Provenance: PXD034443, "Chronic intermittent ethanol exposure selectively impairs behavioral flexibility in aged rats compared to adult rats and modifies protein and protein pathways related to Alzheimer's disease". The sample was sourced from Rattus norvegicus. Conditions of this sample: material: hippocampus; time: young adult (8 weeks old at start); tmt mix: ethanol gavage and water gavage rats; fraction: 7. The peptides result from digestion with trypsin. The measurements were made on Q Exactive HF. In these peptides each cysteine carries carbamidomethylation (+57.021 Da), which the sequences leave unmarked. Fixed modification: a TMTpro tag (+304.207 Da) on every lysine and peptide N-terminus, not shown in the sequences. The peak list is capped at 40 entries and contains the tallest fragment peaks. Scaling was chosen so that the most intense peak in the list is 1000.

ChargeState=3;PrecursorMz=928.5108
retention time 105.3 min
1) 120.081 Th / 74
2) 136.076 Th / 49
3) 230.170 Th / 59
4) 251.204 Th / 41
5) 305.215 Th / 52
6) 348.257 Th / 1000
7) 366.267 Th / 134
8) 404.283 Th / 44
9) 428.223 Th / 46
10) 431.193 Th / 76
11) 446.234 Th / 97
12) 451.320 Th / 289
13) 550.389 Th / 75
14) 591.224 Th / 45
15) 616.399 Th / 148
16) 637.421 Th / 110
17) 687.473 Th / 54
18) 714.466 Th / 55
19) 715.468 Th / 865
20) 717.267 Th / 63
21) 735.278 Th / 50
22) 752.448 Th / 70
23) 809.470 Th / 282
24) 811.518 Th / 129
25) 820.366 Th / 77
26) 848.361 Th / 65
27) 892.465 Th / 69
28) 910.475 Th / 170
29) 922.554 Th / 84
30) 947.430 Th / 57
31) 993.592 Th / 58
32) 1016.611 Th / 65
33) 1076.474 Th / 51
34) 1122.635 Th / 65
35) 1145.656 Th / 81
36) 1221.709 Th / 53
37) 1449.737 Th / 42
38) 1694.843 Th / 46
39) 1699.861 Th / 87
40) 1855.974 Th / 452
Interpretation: TPLVPGFECSGIVEALGDSVK
Reliability: confident
Precursor error: +1.2 ppm | Backbone bonds with an ion: 14 of 20 | Source protein: Vesicle amine transport 1-like (Vat1l, M0R3N4) | Protein positions: 96-116 | Taxon: Rattus norvegicus | Precursor neutral mass: 2782.511 Da | Residues whose order the peaks leave open: T1-L3, P5-F7, C9-G11
Identified fragments: 451.320 [y1] | 550.389 [y2] | 637.421 [y3] | 752.448 [y4] | 809.470 [y5] | 922.554 [y6] | 993.592 [y7] | 1122.635 [y8] | 1221.709 [y9] | 616.399 [b3] | 715.468 [b4] | 1016.611 [b7] | 1145.656 [b8] | 1449.737 [b11] | 687.473 [a4] | 431.193 [int. PGFE] | 591.224 [int. PGFEC] | 120.081 [imm(F)] | 305.215 [intact tag]